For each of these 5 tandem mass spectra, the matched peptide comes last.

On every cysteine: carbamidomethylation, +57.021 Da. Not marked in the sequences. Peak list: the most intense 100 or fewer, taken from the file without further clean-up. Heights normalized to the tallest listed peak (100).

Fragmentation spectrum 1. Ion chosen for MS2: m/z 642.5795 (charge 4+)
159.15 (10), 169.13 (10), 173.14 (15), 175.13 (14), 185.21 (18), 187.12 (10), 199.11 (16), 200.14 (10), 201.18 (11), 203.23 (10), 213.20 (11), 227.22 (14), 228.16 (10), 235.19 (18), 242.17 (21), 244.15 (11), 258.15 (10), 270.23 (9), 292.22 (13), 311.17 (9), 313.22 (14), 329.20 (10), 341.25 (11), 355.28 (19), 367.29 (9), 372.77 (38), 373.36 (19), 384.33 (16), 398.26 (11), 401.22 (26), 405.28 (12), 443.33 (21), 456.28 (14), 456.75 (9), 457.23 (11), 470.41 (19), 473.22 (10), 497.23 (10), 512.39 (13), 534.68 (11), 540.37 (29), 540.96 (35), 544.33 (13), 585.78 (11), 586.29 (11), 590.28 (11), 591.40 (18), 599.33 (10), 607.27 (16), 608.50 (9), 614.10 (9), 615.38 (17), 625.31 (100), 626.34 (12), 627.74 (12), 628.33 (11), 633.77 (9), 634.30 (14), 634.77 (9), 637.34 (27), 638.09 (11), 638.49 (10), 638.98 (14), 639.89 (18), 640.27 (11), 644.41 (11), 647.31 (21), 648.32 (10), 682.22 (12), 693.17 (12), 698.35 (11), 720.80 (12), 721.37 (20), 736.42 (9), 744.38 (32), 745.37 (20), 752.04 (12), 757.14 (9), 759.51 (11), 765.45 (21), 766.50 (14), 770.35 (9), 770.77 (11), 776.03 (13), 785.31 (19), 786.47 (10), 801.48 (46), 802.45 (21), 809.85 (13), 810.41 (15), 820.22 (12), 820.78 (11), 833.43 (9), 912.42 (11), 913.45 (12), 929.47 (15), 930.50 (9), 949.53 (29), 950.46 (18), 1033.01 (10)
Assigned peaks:
175.13 → y1 +R
590.28 → y5
647.31 → y6 +G
744.38 → y7 +P
372.77 → y7²⁺
801.48 → y8 +G
929.47 → y9 +Q
693.17 → y13²⁺
292.22 → b2 +YK
405.28 → b3 +L
949.53 → b8
820.22 → b14²⁺
159.15 → W immonium
648.32 → y6 iso1
745.37 → y7 iso1
802.45 → y8 iso1
930.50 → y9 iso1
950.46 → b8 iso1
Putative peptide: YKLVDNTDPHAWVVQGPGGETKR
How sure: very high
Cleavages seen: 10 of 22; From protein: Envoplakin (EVPL, Q92817); Organism: Homo sapiens

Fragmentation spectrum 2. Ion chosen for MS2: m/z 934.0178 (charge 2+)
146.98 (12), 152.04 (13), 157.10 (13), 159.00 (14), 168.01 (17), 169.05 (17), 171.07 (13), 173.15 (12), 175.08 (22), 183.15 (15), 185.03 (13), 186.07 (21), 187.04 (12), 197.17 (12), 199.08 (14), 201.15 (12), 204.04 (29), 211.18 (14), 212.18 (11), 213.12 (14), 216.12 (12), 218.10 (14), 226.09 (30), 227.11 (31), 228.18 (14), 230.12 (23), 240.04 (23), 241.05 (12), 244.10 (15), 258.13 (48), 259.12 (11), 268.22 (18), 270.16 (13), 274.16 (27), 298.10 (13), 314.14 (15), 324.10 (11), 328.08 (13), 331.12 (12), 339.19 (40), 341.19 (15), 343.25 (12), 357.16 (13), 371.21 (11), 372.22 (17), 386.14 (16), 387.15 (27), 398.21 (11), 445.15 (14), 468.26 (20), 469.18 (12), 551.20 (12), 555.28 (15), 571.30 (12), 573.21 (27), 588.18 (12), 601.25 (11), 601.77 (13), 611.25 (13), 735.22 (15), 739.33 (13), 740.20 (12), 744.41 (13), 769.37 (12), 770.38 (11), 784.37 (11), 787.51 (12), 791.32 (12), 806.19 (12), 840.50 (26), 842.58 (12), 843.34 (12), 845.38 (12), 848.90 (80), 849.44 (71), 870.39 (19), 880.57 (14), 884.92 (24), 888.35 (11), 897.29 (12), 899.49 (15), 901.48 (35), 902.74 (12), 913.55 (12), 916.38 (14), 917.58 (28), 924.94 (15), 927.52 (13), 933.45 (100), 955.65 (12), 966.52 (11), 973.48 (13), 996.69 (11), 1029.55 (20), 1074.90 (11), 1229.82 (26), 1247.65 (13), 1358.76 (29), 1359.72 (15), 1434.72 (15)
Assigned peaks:
146.98 → y1 +K
218.10 → y2 +A
331.12 → y3 +L
445.15 → y4 +N
573.21 → y5 +K
901.48 → y8 +AQE
1029.55 → y9 +Q
1229.82 → y11 +SI
1358.76 → y12 +E
848.90 → y15²⁺ +PLQ
171.07 → b2 +VA
268.22 → b3 +P
966.52 → b9
201.15 → y2-NH3
924.94 → prec-H2O²⁺
1359.72 → y12 iso1
Putative peptide: VAPLQESIQAQEKNLAK
How sure: very high
Cleavages seen: 11 of 16; From protein: Envoplakin (EVPL, Q92817); Organism: Homo sapiens

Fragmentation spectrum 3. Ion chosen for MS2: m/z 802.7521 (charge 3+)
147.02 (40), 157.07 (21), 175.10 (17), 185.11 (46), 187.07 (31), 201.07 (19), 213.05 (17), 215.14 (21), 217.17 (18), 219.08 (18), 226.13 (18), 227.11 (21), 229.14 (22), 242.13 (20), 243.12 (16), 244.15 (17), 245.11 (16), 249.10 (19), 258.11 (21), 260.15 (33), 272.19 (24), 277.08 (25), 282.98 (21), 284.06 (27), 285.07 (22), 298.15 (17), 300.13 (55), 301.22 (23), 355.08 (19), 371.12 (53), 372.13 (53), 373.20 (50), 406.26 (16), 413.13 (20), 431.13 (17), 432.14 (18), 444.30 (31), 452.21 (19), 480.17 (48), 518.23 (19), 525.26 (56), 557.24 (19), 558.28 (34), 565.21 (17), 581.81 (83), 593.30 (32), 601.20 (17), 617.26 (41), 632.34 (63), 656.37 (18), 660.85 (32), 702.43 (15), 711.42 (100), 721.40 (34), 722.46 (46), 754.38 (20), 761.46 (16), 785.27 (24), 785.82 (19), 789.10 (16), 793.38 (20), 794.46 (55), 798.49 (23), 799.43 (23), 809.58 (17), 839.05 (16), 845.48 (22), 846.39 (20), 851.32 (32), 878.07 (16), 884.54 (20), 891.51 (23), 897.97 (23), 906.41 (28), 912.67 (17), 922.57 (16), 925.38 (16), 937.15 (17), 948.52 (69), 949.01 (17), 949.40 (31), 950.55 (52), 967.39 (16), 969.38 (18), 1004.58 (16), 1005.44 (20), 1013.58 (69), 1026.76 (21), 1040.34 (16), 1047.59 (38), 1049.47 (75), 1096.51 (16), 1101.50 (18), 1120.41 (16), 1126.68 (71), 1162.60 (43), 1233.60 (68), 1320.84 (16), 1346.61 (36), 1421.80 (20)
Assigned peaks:
175.10 → y1 +R
1096.51 → y9
1421.80 → y12 +VIL
711.42 → y12²⁺
227.11 → b2 +LI
413.13 → b3 +W
601.20 → b5 +TS
157.07 → y1-H2O or y2²⁺
656.37 → b11²⁺ or b17³⁺
Putative peptide: LIWTSNRNVILM[Oxidation]AHDGKEHR
How sure: high
Cleavages seen: 6 of 19; From protein: WD repeat-containing protein 7 (WDR7, Q9Y4E6); Organism: Homo sapiens

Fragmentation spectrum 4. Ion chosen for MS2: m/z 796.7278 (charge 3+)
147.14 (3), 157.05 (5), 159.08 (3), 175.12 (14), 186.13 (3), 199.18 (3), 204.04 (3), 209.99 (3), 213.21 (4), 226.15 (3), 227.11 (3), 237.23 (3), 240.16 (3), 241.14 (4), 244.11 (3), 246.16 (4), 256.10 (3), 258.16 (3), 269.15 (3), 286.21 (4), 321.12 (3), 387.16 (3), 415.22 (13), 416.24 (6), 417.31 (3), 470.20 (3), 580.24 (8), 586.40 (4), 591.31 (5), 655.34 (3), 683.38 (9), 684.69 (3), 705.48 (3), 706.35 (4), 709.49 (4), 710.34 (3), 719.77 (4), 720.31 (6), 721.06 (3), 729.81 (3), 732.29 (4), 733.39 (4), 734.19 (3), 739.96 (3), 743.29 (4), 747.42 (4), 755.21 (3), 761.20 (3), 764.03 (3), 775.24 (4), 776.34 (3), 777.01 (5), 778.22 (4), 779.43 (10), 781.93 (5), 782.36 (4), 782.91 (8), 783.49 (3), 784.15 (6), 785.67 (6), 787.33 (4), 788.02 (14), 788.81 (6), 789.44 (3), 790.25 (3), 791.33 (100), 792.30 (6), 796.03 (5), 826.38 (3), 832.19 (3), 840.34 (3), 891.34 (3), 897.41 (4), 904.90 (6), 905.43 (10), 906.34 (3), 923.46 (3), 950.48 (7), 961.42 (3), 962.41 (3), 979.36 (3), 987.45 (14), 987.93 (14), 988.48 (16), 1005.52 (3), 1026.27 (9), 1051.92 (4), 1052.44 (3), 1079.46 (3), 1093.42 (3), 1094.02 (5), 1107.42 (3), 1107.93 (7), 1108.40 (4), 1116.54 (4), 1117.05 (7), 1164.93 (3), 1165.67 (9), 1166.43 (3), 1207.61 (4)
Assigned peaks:
175.12 → y1 +R
580.24 → y4 +NQY
950.48 → y7 +QIE
1079.46 → y8 +E
1207.61 → y9 +Q
987.45 → y16²⁺
1116.54 → y18²⁺ +EE
286.21 → b2 +RE
415.22 → b3 +E
683.38 → b6 +PGN
897.41 → b8 +IT
591.31 → b10²⁺ +QR
905.43 → b15²⁺
1026.27 → b17²⁺ +NQ
788.02 → y12-H2O²⁺
269.15 → b2-NH3
779.43 → b7-NH3
258.16 → a2
387.16 → a3
Putative peptide: REEPGNITQRQEQIENQYR
How sure: very high
Cleavages seen: 11 of 18; From protein: Spectrin alpha chain, erythrocytic 1 (SPTA1, P02549); Organism: Homo sapiens

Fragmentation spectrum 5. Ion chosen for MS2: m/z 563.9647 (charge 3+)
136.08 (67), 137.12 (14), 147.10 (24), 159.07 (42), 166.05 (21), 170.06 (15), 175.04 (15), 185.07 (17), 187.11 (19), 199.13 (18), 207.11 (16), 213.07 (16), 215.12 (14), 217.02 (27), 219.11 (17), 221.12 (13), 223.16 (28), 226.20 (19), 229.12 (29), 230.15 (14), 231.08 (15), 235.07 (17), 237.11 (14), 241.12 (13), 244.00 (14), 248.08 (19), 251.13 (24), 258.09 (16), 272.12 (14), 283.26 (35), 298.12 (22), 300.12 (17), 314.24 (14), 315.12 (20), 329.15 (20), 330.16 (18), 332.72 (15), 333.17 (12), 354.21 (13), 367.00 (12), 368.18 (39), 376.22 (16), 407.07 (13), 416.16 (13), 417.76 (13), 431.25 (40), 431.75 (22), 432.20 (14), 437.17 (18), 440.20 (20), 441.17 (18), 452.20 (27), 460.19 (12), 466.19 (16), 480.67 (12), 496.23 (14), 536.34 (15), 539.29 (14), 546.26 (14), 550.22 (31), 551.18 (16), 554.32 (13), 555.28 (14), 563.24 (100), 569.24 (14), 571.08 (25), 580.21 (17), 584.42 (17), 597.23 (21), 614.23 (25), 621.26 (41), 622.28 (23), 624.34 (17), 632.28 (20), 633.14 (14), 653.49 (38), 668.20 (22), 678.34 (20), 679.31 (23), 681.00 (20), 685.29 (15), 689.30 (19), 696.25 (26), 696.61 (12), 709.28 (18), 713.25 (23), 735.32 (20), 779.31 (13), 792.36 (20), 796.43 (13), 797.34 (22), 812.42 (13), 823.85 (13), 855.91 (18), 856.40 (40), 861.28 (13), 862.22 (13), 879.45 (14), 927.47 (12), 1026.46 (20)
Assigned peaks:
175.04 → y1 +R
466.19 → y3 +YQ
709.28 → y5 +NE
856.40 → y6 +F
1026.46 → y8 +AV
244.00 → b2 +SR
315.12 → b3 +A
452.20 → b4 +H
283.26 → b5²⁺ +L
332.72 → b6²⁺ +V
735.32 → b7 +A
368.18 → b7²⁺
417.76 → b8²⁺ +V
136.08 → Y immonium
Putative peptide: SRAHLVAVFNEYQR
How sure: very high
Cleavages seen: 10 of 13; From protein: Annexin A11 (ANXA11, P50995); Organism: Homo sapiens

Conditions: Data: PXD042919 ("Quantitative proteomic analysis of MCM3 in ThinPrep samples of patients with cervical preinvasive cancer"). Source species: Homo sapiens. Pilot clinical proteomics study testing whether proteins measured in residual ThinPrep cervical cytology samples (notably MCM3 and EVPL) can discriminate women with no lesion (NILM), ASC-US and low-grade lesion or worse (≥LSIL). These runs are the label-free DDA shotgun analyses of individual patient ThinPrep samples, measured in monthly batches on two Orbitrap instruments; targeted PRM was used for quantification. The proteins were cleaved with trypsin. Fragment m/z values are accurate only to about 0.5.